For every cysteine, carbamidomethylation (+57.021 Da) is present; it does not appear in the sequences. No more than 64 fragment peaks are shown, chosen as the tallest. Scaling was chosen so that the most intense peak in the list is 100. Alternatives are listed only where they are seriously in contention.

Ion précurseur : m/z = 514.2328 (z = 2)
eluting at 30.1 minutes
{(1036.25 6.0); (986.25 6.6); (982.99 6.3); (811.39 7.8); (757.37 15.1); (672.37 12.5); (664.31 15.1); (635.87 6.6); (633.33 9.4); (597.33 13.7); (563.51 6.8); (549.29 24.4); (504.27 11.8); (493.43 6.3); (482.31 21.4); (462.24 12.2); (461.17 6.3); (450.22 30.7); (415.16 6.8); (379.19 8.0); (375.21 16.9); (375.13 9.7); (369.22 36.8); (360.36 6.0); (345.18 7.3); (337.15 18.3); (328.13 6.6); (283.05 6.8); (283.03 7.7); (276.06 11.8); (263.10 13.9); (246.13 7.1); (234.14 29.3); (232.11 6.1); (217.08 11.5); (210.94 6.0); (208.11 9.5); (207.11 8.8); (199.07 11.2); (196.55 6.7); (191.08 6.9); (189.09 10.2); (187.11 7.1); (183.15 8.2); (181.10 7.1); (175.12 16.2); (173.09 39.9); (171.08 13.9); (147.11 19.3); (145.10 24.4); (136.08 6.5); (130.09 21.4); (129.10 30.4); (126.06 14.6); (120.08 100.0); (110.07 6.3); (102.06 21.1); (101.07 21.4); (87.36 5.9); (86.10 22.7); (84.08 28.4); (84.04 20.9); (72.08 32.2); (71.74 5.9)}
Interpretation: ESFDVSESK 99%
Mods: none; Mass error: +0.5 ppm; Explained intensity: 44%; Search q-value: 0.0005; Source protein: Amine oxidase (AOC3, A0A671UNM2); Residues: 246-254; Species: Sparus aurata; Observed mass: 1026.451 Da; Order not shown by the fragments: E1-S2, S6-E7
Assigned peaks:
{(1036.25 6.0) "?"; (986.25 6.6) "?"; (982.99 6.3) "?"; (811.39 7.8) "y7"; (757.37 15.1) "?"; (672.37 12.5) "?"; (664.31 15.1) "y6"; (635.87 6.6) "?"; (633.33 9.4) "?"; (597.33 13.7) "?"; (563.51 6.8) "?"; (549.29 24.4) "y5"; (504.27 11.8) "?"; (493.43 6.3) "?"; (482.31 21.4) "?"; (462.24 12.2) "?"; (461.17 6.3) "b4-18"; (450.22 30.7) "y4"; (415.16 6.8) "?"; (379.19 8.0) "?"; (375.21 16.9) "?"; (375.13 9.7) "?"; (369.22 36.8) "?"; (360.36 6.0) "?"; (345.18 7.3) "y3-18"; (337.15 18.3) "?"; (328.13 6.6) "?"; (283.05 6.8) "?"; (283.03 7.7) "?"; (276.06 11.8) "?"; (263.10 13.9) "?"; (246.13 7.1) "?"; (234.14 29.3) "y2"; (232.11 6.1) "?"; (217.08 11.5) "b2"; (210.94 6.0) "?"; (208.11 9.5) "?"; (207.11 8.8) "?"; (199.07 11.2) "b2-18"; (196.55 6.7) "?"; (191.08 6.9) "?"; (189.09 10.2) "a2"; (187.11 7.1) "?"; (183.15 8.2) "?"; (181.10 7.1) "?"; (175.12 16.2) "?"; (173.09 39.9) "?"; (171.08 13.9) "?"; (147.11 19.3) "y1"; (145.10 24.4) "?"; (136.08 6.5) "?"; (130.09 21.4) "y1-17"; (129.10 30.4) "y1-18"; (126.06 14.6) "?"; (120.08 100.0) "Imm-F"; (110.07 6.3) "?"; (102.06 21.1) "a1"; (101.07 21.4) "?"; (87.36 5.9) "?"; (86.10 22.7) "?"; (84.08 28.4) "Imm-K-17"; (84.04 20.9) "Imm-E-18"; (72.08 32.2) "Imm-V"; (71.74 5.9) "?"}
Likely co-fragmented peptide: TAVCDIPPR [z=2] - b2 173.09, y1 175.12, y3 369.22, y4 482.31, y5 597.33, y6 757.37

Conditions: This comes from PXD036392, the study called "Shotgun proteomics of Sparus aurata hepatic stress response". The sample under study is from Sparus aurata. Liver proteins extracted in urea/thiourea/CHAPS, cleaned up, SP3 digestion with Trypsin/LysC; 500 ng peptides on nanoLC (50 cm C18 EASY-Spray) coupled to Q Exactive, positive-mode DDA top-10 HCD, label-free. Recorded for this sample: material: liver; trial: net handling; time: 45 days. Cleavage enzyme: trypsin. Data acquired on Q Exactive.